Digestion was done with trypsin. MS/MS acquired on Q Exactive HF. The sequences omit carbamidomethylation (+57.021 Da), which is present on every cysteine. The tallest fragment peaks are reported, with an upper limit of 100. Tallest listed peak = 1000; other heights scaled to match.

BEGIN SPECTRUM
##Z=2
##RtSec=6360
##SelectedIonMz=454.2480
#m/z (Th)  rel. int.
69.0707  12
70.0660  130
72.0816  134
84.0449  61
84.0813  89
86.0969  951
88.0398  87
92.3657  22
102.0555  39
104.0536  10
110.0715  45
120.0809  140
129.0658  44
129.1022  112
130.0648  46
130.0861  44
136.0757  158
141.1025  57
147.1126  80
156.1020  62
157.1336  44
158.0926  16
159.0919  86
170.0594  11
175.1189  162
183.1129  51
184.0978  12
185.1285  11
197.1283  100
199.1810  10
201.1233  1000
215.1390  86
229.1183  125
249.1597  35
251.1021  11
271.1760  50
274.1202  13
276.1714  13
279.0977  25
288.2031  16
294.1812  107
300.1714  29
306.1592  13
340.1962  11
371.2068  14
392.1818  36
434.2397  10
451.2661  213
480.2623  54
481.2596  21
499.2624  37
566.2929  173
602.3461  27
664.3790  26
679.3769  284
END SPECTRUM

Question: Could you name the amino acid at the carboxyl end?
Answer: R, that is, arginine.

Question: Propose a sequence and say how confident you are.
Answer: DILDYLR
Reliability: 98%
Lower-ranked matches: nothing close

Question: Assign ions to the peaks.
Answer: a2 = 201.1233, immonium L/I = 86.0969, y5 = 679.3769, y3 = 451.2661, y4 = 566.2929, y1 = 175.1189, immonium Y = 136.0757, b2 = 229.1183, a1 = 88.0398, y2-NH3 = 271.1760, LDY internal = 392.1818, DY internal = 279.0977, y1-NH3 = 158.0926, y2 = 288.2031, DY-CO internal = 251.1021, y5^2+ = 340.1962, y3-NH3 = 434.2397

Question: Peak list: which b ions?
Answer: b2.